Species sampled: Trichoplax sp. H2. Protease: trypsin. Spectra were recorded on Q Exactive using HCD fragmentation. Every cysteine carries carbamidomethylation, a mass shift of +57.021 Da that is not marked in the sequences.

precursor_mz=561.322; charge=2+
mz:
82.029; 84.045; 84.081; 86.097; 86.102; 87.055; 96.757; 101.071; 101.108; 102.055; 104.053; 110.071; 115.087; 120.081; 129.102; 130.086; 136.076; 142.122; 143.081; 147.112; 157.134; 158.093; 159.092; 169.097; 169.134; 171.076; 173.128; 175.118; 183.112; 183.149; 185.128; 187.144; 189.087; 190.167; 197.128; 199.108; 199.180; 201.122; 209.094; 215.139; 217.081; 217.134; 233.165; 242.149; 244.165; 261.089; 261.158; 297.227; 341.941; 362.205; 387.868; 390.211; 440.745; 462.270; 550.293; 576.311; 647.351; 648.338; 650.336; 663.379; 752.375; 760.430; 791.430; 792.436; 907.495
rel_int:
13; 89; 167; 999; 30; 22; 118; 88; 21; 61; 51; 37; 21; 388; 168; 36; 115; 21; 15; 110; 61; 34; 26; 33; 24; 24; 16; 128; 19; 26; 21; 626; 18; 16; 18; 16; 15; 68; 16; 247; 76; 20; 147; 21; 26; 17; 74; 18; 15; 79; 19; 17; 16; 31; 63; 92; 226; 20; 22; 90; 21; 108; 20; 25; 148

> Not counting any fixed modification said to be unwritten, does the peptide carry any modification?
Nope.

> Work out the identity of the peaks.
84.081 → imm(K-NH3)
86.097 → imm(L/I)
101.108 → imm(K)
120.081 → imm(F)
129.102 → y1-H2O+
130.086 → y1-NH3+
147.112 → y1+
157.134 → internal IA-CO
169.097 → internal PA
185.128 → internal IA
187.144 → a2+
197.128 → b2-H2O+
215.139 → b2+
233.165 → internal IF-CO
242.149 → internal IAG
261.158 → internal IF
362.205 → b3+
462.270 → y4+
576.311 → y6+
647.351 → y7+
760.430 → y8+
907.495 → y9+

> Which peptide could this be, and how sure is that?
TIFIAGGPAFK
Probability correct: 0.99

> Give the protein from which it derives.
Extracellular Endonuclease subunit A domain-containing protein (TRIADDRAFT_58865, B3S3W0, Trichoplax adhaerens), residues 437 to 447; it is shared, with other genes numbering 1.

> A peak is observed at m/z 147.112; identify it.
What appears at m/z 147.112 is y1+, namely the last residue (K), charge 1+.

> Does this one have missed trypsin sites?
No site was missed.